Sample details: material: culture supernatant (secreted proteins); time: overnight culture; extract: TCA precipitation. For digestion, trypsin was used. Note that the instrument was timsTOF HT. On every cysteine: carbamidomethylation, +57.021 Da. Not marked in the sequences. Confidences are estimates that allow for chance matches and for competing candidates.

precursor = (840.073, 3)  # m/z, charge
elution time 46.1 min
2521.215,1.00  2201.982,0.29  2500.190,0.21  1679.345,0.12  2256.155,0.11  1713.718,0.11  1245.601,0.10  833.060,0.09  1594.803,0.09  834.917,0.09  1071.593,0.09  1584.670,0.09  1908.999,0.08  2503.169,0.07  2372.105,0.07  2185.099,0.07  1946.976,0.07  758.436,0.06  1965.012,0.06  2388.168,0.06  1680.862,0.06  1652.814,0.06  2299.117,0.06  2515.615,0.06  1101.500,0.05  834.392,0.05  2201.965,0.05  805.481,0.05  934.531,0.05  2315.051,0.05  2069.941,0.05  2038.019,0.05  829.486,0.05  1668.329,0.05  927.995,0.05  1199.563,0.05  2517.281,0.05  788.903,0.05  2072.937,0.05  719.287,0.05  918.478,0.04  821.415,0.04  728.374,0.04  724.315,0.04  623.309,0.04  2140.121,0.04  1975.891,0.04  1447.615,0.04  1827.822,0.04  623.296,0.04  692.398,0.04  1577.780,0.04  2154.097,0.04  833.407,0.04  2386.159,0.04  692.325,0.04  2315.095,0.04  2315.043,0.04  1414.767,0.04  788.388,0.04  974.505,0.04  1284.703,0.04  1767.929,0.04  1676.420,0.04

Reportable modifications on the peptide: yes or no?
Negative.

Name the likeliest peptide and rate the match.
MSDFEHKNDELTHEIFVELGK (high, 99%)

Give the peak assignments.
692.398,y6
805.481,y7
934.531,y8
1071.593,y9
1414.767,y12
1908.999,y16
2038.019,y17
2185.099,y18
1447.615,b12
724.315,b12++
1584.670,b13
1713.718,b14
2072.937,b17
2201.982,b18
1101.500,b18++
2315.051,b19
2372.105,b20
834.392,prec-NH3+++

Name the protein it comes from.
DUF47 domain-containing protein (D1631_14760, A0A3M7LBC6), residues 53 to 73.